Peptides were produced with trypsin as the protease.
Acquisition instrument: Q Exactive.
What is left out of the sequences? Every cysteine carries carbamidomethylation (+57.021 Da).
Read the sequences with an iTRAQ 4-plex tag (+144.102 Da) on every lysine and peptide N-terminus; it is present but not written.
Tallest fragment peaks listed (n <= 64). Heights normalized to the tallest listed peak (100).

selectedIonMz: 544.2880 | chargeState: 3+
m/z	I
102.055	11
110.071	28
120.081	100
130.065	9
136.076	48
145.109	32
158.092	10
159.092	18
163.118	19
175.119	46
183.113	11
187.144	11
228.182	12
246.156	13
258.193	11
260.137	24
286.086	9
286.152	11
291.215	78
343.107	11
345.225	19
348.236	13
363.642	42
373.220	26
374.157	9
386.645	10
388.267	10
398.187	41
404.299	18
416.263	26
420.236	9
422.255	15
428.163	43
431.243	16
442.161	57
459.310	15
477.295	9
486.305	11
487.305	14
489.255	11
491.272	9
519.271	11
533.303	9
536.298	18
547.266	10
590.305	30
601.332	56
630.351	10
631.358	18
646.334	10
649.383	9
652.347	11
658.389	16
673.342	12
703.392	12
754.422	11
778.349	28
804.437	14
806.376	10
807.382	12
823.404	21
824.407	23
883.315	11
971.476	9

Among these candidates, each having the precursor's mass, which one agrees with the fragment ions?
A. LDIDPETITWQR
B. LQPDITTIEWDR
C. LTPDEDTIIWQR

Answer: A (LDIDPETITWQR).

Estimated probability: 0.99
Peak labels: 102.055 imm E | 145.109 cleaved tag | 158.092 y1-NH3+ | 159.092 imm W | 175.119 y1+ | 258.193 b1+ | 286.152 y2-NH3+ | 345.225 a2+ | 373.220 b2+ | 486.305 b3+ | 489.255 y3+ | 590.305 y4+ | 601.332 b4+ | 703.392 y5+ | 804.437 y6+